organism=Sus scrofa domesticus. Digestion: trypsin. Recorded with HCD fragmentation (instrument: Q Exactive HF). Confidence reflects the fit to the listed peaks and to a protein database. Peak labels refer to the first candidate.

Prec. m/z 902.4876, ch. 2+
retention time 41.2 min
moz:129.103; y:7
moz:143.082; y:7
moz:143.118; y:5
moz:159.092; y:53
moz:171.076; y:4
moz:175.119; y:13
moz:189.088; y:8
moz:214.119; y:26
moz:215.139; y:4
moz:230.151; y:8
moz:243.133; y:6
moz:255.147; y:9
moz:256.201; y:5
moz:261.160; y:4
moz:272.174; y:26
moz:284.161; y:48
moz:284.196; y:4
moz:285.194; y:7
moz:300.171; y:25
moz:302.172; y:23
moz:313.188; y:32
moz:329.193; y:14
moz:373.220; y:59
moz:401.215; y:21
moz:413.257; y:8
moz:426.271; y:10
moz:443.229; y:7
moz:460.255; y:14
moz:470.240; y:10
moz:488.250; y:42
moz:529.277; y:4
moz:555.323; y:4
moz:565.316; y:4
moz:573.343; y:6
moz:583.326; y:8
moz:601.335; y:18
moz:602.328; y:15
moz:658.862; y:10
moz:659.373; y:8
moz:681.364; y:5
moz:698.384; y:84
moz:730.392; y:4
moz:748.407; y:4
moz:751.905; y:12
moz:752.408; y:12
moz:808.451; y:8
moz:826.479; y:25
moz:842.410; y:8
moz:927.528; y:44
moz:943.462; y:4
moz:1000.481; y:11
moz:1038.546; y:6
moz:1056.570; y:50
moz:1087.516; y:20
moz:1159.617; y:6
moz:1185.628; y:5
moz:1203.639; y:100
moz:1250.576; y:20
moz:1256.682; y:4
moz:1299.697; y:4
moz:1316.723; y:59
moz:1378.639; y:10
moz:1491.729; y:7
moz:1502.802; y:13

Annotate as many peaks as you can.
1203.639 = b10; 698.384 = y6; 373.220 = y3; 1316.723 = b11; 159.092 = imm W; 1056.570 = y9; 284.161 = b3-H2O; 927.528 = y8; 488.250 = b4; 272.174 = y2; 300.171 = internal-LW; 826.479 = y7; 302.172 = b3; 601.335 = b5; 602.328 = b10++; 460.255 = a4; 1502.802 = y12; 175.119 = y1; 752.408 = y12++ isotope; 751.905 = y12++; 470.240 = b4-H2O; 658.862 = b11++; 255.147 = y2-NH3; 583.326 = b5-H2O; 189.088 = b2; 230.151 = internal-TK; 413.257 = internal-LWL; 808.451 = y13++; 573.343 = a5; 1185.628 = b10-H2O; 681.364 = y6-NH3; 171.076 = b2-H2O; 261.160 = internal-LF; 215.139 = internal-TL; 748.407 = b6; 1299.697 = b11-NH3; 730.392 = b6-H2O

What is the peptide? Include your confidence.
STLWLFETKPLDTPR, secure

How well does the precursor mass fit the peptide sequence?
Against the calculated m/z of 902.4856, the error is +2.2 ppm.

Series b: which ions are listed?
b2, b3, b4, b5, b6, b10 and b11.